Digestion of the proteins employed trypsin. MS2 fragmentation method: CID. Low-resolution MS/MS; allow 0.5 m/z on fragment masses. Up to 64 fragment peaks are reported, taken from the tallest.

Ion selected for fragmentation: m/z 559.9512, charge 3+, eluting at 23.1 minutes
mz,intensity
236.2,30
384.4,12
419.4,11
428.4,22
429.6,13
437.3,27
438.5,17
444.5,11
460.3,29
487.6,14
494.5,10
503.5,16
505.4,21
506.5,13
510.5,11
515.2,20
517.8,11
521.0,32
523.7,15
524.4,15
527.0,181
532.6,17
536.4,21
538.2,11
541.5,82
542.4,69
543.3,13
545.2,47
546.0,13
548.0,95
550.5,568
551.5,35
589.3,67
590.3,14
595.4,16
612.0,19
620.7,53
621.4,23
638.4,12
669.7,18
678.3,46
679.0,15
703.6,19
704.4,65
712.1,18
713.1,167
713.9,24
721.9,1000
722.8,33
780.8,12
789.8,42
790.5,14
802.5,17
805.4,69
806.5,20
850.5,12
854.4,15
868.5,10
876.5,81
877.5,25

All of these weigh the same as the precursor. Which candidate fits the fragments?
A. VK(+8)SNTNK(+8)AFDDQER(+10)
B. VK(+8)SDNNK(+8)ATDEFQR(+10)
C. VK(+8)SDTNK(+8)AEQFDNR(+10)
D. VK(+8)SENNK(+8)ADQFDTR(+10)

Candidate B, VK(+8)SDNNK(+8)ATDEFQR(+10).

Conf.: 99%
Ions assigned: 236.2 b2, 428.4 b8-18^2+, 437.3 b8^2+, 460.3 y3, 527.0 y13^3+, 536.4 b10-18^2+, 545.2 b10^2+, 589.3 y4, 590.3 y4 M+1, 678.3 y11^2+, 704.4 y5, 713.1 y12-18^2+, 721.9 y12^2+, 805.4 y6, 806.5 y6 M+1, 876.5 y7, 877.5 y7 M+1